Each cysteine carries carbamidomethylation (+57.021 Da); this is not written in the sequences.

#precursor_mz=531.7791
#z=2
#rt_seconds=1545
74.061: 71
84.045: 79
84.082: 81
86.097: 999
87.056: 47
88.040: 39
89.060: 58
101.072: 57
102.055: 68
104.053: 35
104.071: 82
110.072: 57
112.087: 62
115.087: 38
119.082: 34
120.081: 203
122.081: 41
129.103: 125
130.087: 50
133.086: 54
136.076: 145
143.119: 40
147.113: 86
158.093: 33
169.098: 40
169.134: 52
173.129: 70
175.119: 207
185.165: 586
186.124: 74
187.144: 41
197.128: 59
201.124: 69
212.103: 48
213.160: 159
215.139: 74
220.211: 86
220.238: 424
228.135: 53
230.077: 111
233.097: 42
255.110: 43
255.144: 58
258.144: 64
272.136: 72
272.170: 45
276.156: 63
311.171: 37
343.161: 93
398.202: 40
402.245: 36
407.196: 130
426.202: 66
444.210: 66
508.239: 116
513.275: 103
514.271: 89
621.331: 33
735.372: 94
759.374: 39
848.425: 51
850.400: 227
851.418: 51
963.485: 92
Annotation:
| m/z | ion |
|---|---|
| 147.113 | y1 +K |
| 276.156 | y2 +E |
| 407.196 | y3 +M |
| 621.331 | y5 +LT |
| 311.171 | y5++ |
| 735.372 | y6 +N |
| 850.400 | y7 +D |
| 963.485 | y8 +L |
| 213.160 | b2 +VL |
| 129.103 | y1-H2O |
| 130.087 | y1-NH3 |
| 258.144 | y2-H2O |
| 185.165 | a2 |
| 187.144 | internal LT-CO |
| 197.128 | internal LT-H2O |
| 215.139 | internal LT |
| 228.135 | internal NL |
| 230.077 | internal DN |
| 233.097 | internal TM |
| 343.161 | internal LDN |
| 444.210 | internal DNLT |
| 74.061 | imm. T |
| 84.045 | imm. E-H2O |
| 84.082 | imm. K-NH3 |
| 86.097 | imm. L/I |
| 87.056 | imm. N |
| 88.040 | imm. D |
| 102.055 | imm. E |
| 104.053 | imm. M |
Candidate: VLDNLTMEK
P(correct): 0.99
Alternatives: none close
Elemental formula: C45H79N11O16S | Calculated mass: 1061.5427 Da | Error: +0.9 ppm | Explained intensity: 57% | Bond coverage: 7 of 8 | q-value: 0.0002 | Organism: Homo sapiens | Observed mass: 1061.544 Da | Cleavage: one end was not made by the enzyme | Residues the ladder does not order: L5-T6

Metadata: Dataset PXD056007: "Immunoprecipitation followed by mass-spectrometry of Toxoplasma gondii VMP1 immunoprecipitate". Taxon: Toxoplasma gondii RH. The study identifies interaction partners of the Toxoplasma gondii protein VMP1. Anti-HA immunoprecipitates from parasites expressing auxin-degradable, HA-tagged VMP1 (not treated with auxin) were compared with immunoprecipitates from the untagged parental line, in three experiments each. Conditions of this sample: strain: RH TIR1; material: tachyzoites grown in human foreskin fibroblasts; genotype: parental (RHTIR1); treatment: no auxin (IAA); time: 48 h post-infection; extract: anti-HA immunoprecipitate. The sample was digested using trypsin. The mass spectrometer used was Q Exactive HF, with HCD as the fragmentation method.